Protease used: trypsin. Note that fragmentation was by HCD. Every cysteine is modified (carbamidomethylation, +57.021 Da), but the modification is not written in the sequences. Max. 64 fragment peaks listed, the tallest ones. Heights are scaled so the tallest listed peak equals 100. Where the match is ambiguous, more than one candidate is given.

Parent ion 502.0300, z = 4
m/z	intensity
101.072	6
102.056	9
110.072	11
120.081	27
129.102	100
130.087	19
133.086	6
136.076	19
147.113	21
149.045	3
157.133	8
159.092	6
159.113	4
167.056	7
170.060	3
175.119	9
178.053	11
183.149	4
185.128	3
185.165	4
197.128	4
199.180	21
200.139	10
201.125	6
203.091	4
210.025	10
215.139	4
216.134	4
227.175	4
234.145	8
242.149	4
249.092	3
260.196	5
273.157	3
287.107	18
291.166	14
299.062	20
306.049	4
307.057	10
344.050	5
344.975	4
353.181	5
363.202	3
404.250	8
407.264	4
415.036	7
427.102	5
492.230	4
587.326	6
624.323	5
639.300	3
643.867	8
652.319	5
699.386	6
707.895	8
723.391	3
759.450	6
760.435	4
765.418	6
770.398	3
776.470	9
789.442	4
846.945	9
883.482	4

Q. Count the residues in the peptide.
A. A total of 17 residues.

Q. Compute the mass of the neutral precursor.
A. 2004.091 Da, calculated as (m/z − 1.00728) × 4.

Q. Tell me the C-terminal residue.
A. Residue: lysine (K).

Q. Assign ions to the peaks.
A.
mz,ion
101.07,immonium Q
102.06,immonium E
129.10,y1-H2O+
130.09,y1-NH3+
136.08,immonium Y
147.11,y1+
157.13,a2+
185.13,b2+
216.13,y2-H2O+
234.15,y2+
273.16,y3-H2O+
291.17,y3+
363.20,internal-AKY
404.25,y4+
587.33,y10++
643.87,y11++
699.39,y12-NH3++
707.90,y12++
765.42,y13++
846.95,y14++

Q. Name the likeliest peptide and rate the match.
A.
- LAKYN(+0.98)QLLRIEEELGSK | 0.90
- LAKYNQ(+0.98)LLRIEEELGSK | 0.05
The fragments leave the site open.